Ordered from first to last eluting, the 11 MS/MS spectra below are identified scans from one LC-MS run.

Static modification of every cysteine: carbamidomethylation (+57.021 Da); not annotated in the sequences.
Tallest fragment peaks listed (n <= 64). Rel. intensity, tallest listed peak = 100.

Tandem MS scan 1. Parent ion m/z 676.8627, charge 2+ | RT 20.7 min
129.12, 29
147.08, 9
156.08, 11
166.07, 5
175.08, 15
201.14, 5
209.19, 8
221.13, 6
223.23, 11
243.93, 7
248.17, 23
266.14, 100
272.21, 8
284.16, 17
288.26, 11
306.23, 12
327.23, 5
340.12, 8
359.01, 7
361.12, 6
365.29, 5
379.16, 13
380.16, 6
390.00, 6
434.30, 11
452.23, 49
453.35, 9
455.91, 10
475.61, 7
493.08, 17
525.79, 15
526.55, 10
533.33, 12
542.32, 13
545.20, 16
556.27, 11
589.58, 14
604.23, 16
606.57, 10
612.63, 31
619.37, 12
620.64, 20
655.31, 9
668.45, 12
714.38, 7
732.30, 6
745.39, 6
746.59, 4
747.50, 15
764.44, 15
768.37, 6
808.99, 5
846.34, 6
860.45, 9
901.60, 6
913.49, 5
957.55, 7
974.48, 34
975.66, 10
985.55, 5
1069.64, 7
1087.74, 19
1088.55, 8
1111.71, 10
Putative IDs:
1. GAHINLSAHPAHK (0.99)
Mods: none
Calculated mass: 1351.7109 Da
Peak assignments: 129.12 b2, 147.08 y1, 248.17 b3-H2O, 266.14 b3, 284.16 y2, 361.12 b4-H2O, 379.16 b4, 434.30 y4-H2O, 452.23 y4, 453.35 y4 13C, 493.08 b5, 589.58 y5, 606.57 b6, 612.63 y11++, 747.50 y7, 764.44 b8, 860.45 y8, 901.60 b9, 957.55 y9-NH3, 974.48 y9, 975.66 y9 13C, 1087.74 y10, 1088.55 y10 13C

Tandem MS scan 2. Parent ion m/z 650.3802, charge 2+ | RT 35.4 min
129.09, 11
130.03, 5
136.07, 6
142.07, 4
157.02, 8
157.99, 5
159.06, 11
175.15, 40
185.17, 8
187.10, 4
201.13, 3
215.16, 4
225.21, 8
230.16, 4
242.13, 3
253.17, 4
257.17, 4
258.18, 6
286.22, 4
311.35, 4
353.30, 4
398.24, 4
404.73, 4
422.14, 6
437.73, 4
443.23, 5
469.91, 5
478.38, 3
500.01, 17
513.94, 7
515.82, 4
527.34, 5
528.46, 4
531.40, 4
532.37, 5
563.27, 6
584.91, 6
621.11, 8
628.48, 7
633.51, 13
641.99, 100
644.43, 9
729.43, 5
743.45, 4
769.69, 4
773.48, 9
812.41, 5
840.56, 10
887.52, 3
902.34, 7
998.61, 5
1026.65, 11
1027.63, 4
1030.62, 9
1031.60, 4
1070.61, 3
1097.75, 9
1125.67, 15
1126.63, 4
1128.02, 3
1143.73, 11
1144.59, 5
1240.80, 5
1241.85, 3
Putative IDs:
1. RLKEELAWVR (0.99)
Mods: none
Calculated mass: 1298.7459 Da
Peak assignments: 129.09 a1, 159.06 imm(W), 175.15 y1, 253.17 b2-NH3, 257.17 y2-NH3, 398.24 b3, 515.82 y8++, 527.34 b4, 531.40 y4, 644.43 y5, 773.48 y6, 840.56 b7, 998.61 a8, 1026.65 b8, 1027.63 b8 13C, 1030.62 y8, 1031.60 y8 13C, 1097.75 a9, 1125.67 b9, 1143.73 y9, 1144.59 y9 13C

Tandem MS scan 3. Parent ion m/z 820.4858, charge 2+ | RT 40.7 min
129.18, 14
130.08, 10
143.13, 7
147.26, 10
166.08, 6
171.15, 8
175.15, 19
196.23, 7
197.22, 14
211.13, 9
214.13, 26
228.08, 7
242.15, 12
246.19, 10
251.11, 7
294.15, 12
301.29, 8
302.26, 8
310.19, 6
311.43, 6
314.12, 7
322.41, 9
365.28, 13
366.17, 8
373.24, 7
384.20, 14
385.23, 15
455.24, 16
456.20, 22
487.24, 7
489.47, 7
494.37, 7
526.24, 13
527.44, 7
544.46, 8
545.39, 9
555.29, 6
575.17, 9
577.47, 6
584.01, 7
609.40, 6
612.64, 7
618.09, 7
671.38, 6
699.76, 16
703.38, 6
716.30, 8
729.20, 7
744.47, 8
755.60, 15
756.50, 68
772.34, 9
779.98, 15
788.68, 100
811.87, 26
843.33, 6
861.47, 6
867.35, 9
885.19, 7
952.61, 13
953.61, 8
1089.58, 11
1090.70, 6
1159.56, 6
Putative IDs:
1. QLPLVHHASIGIQVK (0.99)
Mods: none
Calculated mass: 1638.9570 Da
Peak assignments: 129.18 y1-H2O, 147.26 y1, 214.13 a2, 228.08 y2-H2O, 242.15 b2, 246.19 y2, 487.24 y4, 544.46 y5, 545.39 y10++, 671.38 b6-NH3, 744.47 y7, 756.50 y14++, 952.61 y9, 953.61 y9 13C, 1089.58 y10, 1090.70 y10 13C

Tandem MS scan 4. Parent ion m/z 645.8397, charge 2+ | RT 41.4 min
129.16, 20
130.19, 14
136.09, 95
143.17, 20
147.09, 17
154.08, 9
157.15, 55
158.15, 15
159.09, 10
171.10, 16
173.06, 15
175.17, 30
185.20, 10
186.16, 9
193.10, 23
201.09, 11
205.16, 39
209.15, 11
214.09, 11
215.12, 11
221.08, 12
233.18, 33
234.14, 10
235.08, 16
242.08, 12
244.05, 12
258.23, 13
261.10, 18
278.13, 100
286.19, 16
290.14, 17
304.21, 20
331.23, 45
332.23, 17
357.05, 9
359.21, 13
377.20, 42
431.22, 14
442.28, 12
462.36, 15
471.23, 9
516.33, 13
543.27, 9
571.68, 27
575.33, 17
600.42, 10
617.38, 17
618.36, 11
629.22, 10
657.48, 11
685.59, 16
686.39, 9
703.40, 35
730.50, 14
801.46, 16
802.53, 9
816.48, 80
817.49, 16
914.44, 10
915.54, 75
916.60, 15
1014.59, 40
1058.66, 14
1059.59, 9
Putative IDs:
1. TMGSLALTGQPSK (0.99)
Mods: none
Calculated mass: 1289.6649 Da
Peak assignments: 129.16 y1-H2O, 147.09 y1, 205.16 a2, 233.18 b2, 234.14 y2, 290.14 b3, 331.23 y3, 359.21 b4-H2O, 377.20 b4, 442.28 y4-NH3, 462.36 a5, 516.33 y5, 543.27 b6-H2O, 617.38 y6, 730.50 y7, 801.46 y8, 802.53 y8 13C, 914.44 y9, 1058.66 y11, 1059.59 y11 13C

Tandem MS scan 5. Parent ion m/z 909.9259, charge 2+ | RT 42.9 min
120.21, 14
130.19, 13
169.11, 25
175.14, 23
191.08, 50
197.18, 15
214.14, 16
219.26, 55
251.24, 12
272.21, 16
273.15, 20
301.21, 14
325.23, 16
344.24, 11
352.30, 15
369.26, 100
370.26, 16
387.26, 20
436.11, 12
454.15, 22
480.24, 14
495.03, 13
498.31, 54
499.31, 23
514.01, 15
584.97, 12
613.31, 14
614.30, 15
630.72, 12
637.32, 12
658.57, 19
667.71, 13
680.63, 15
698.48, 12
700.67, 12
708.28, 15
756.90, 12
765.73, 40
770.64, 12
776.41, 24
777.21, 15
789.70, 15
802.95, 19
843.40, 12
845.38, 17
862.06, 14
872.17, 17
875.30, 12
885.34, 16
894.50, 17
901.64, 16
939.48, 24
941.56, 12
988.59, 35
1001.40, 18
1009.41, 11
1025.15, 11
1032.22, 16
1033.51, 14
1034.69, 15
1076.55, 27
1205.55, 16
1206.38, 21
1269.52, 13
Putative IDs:
1. AFAPVQEHYYDEPPR (0.99)
Mods: none
Calculated mass: 1817.8373 Da
Peak assignments: 120.21 imm(F), 175.14 y1, 191.08 a2, 219.26 b2, 272.21 y2 or b3-H2O, 369.26 y3, 370.26 y3 13C, 387.26 b4, 498.31 y4, 499.31 y4 13C, 613.31 y5, 614.30 b6, 765.73 y12++, 776.41 y6, 939.48 y7, 1076.55 y8, 1205.55 y9

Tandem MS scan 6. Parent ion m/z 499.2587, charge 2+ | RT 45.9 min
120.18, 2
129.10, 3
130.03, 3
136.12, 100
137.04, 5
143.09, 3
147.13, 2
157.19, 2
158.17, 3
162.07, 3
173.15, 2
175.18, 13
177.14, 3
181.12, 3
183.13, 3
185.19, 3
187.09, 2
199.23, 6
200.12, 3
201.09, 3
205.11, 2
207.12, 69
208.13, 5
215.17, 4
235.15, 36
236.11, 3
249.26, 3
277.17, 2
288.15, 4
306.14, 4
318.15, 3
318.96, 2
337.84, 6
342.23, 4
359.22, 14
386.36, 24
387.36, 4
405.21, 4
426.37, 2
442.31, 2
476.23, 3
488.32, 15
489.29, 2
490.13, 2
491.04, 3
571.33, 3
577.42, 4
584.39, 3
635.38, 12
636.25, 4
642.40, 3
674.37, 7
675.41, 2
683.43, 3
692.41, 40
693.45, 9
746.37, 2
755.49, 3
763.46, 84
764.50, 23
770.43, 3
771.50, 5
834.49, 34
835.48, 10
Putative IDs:
1. YAAGFEALR (0.99)
Mods: none
Calculated mass: 996.5029 Da
Peak assignments: 120.18 imm(F), 157.19 y1-H2O, 158.17 y1-NH3, 175.18 y1, 207.12 a2, 235.15 b2, 306.14 b3, 342.23 y3-NH3, 359.22 y3, 488.32 y4, 489.29 y4 13C, 635.38 y5, 636.25 y5 13C, 674.37 y6-H2O, 692.41 y6, 693.45 y6 13C, 746.37 y7-NH3, 763.46 y7, 764.50 y7 13C, 834.49 y8, 835.48 y8 13C

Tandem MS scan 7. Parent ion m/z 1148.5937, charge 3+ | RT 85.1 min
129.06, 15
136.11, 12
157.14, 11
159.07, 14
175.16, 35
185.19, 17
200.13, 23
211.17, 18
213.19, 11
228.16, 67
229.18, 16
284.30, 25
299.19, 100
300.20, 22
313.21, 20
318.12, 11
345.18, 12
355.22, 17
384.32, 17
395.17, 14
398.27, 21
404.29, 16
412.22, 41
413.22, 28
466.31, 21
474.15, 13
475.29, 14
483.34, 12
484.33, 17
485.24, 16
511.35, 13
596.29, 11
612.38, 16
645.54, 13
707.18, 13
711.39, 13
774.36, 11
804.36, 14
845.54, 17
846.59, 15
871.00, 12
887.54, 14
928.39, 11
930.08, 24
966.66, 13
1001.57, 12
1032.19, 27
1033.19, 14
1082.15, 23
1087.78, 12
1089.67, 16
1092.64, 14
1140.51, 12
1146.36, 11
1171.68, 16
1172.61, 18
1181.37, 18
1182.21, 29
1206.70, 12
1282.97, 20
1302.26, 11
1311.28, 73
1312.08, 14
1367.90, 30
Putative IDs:
1. VQALVAELGSDAQVGFHGHENLGLGVANSVEAVR (0.90)
Mods: none
Calculated mass: 3442.7593 Da
Peak assignments: 157.14 y1-H2O, 175.16 y1, 200.13 a2, 211.17 b2-NH3, 228.16 b2, 299.19 b3, 345.18 y3, 384.32 a4, 412.22 b4, 474.15 y4, 483.34 a5, 511.35 b5, 711.39 b7, 774.36 y7, 845.54 y8, 930.08 y18++, 1001.57 y10, 1032.19 y20++, 1171.68 y12, 1181.37 y23++

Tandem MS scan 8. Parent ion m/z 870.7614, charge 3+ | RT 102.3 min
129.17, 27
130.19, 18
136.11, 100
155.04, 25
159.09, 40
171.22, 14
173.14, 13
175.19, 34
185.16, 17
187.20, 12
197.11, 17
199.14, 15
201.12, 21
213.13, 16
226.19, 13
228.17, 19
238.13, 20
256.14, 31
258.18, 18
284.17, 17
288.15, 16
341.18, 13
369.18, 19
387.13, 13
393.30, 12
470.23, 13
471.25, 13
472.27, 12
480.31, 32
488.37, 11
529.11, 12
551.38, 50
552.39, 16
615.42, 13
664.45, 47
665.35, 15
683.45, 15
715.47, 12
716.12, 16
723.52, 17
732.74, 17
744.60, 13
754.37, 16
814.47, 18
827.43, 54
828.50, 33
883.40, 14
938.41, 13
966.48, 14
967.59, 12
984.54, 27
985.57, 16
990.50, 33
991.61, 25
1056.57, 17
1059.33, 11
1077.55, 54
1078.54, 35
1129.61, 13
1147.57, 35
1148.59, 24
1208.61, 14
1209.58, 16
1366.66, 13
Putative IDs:
1. KPTVAWAETYPGTMSYYLASAFR (0.99)
Mods: none
Calculated mass: 2609.2624 Da
Peak assignments: 136.11 imm(Y), 159.09 imm(W), 175.19 y1, 197.11 y3++, 226.19 b2, 393.30 y3, 480.31 y4, 551.38 y5, 552.39 y5 13C, 664.45 y6, 665.35 y6 13C, 683.45 b6, 723.52 y13-H2O++, 732.74 y13++, 754.37 b7, 827.43 y7, 828.50 y7 13C, 883.40 b8 or b16-H2O++, 966.48 b9-H2O, 984.54 b9, 985.57 b9 13C, 990.50 y8, 991.61 y8 13C, 1077.55 y9, 1078.54 y9 13C, 1129.61 b10-H2O, 1147.57 b10, 1148.59 b10 13C, 1208.61 y10, 1209.58 b22-H2O++, 1366.66 y12

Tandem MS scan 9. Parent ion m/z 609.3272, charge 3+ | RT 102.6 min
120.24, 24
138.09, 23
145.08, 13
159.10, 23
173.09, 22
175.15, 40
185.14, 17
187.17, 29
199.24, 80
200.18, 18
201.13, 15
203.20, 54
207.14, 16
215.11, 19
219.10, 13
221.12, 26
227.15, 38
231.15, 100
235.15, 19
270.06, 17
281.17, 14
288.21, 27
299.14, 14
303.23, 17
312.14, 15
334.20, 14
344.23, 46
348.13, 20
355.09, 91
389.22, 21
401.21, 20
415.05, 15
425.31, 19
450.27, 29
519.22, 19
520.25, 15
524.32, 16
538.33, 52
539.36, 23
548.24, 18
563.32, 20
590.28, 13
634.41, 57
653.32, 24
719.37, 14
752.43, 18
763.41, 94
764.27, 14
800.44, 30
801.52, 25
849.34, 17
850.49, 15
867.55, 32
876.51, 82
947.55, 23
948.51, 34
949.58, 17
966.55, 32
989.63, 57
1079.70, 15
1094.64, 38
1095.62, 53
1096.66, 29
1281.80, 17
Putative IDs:
1. ILTAM(ox)SVFFFDHLLR (0.99)
Mods: oxidation on M5
Calculated mass: 1824.9597 Da
Peak assignments: 175.15 y1, 199.24 a2, 227.15 b2, 288.21 y2, 401.21 y3, 538.33 y4, 539.36 y4 13C, 548.24 y8++, 653.32 y5, 800.44 y6, 947.55 y7, 1094.64 y8

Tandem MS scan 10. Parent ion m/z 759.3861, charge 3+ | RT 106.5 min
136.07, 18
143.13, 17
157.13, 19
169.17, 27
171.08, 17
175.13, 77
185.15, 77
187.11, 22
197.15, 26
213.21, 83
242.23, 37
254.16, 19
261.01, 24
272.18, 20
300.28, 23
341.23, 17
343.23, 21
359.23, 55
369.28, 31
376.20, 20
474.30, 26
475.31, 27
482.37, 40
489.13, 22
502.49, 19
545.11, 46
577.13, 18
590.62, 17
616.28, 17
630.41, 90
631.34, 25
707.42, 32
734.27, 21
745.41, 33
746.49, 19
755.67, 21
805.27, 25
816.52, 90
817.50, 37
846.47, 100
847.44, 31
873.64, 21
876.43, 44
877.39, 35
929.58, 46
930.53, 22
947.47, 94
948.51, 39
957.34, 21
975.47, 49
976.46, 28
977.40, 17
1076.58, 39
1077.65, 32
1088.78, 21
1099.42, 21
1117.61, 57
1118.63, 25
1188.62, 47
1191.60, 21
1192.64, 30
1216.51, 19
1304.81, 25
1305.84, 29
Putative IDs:
1. ASGEM(ox)LEAAVIAGLTSEGVDALR (0.99)
Mods: oxidation on M5
Calculated mass: 2275.1366 Da
Peak assignments: 157.13 y1-H2O, 175.13 y1, 341.23 y3-H2O, 359.23 y3, 474.30 y4, 545.11 b11++, 630.41 y6, 631.34 y6 13C, 734.27 b7, 805.27 b8, 846.47 y8, 847.44 y8 13C, 876.43 b9, 947.47 y9, 948.51 y9 13C, 975.47 b10, 976.46 b10 13C, 1117.61 y11, 1118.63 y11 13C, 1188.62 y12, 1216.51 b13

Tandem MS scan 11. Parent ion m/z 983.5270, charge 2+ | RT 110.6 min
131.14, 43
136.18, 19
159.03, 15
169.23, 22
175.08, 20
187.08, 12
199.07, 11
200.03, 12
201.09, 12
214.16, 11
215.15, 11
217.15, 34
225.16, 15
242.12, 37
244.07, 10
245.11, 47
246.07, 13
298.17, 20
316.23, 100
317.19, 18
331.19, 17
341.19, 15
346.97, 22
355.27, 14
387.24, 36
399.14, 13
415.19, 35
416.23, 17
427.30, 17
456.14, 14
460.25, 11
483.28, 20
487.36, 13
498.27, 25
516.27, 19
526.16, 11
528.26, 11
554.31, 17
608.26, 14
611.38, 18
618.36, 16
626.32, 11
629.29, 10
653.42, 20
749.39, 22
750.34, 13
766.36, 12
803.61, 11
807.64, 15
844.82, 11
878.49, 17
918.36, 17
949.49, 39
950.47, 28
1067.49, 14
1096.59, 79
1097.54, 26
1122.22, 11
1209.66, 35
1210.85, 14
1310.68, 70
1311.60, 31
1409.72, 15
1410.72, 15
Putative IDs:
1. LQPFAVTIFAEMSALATR (0.99)
Mods: none
Calculated mass: 1965.0394 Da
Peak assignments: 175.08 y1, 214.16 a2, 225.16 b2-NH3, 242.12 b2, 460.25 y4, 618.36 y6, 749.39 y7, 750.34 y7 13C, 878.49 y8, 949.49 y9, 950.47 y9 13C, 1096.59 y10, 1097.54 y10 13C, 1209.66 y11, 1210.85 y11 13C, 1310.68 y12, 1311.60 y12 13C, 1409.72 y13, 1410.72 y13 13C

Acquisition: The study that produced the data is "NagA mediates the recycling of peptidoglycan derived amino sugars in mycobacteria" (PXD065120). Taxon: Mycolicibacterium smegmatis. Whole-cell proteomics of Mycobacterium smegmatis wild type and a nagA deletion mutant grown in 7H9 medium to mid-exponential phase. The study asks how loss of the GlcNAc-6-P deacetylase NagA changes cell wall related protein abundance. Conditions of this sample: material: whole cells; medium: Middlebrook 7H9; time: mid-exponential phase (OD600 0.8); genotype: wild type. Protein cleavage by trypsin. The instrument used was Orbitrap Fusion. The fragment scans are low resolution (about ±0.5 m/z).